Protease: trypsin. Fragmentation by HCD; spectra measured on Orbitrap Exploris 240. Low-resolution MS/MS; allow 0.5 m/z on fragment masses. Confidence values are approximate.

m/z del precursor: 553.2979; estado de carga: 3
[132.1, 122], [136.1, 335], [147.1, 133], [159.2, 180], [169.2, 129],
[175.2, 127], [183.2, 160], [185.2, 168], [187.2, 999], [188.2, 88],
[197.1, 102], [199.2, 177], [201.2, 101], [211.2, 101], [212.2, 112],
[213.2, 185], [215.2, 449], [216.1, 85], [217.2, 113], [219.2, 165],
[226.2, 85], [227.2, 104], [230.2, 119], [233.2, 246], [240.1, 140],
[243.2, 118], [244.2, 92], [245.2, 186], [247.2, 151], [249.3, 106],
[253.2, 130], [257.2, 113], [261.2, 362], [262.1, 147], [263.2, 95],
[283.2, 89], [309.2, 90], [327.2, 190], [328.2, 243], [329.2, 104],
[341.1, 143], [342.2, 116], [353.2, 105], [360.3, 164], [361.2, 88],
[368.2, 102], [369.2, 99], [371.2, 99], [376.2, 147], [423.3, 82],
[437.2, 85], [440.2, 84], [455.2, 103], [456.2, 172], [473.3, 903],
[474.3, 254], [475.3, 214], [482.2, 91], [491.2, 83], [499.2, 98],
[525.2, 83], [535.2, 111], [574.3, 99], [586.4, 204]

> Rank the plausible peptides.
DVIFVIEQQIPNDK
Reliability: confident
Close rivals: none

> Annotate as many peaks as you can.
y1 at 147.1; a2 at 187.2; b2-H2O at 197.1; b2 at 215.2; y2 at 262.1; b3 at 328.2; y3 at 376.2; y4 at 473.3; y4 M+1 at 474.3; b5 at 574.3; y5 at 586.4

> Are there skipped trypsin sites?
Missed cleavages: none.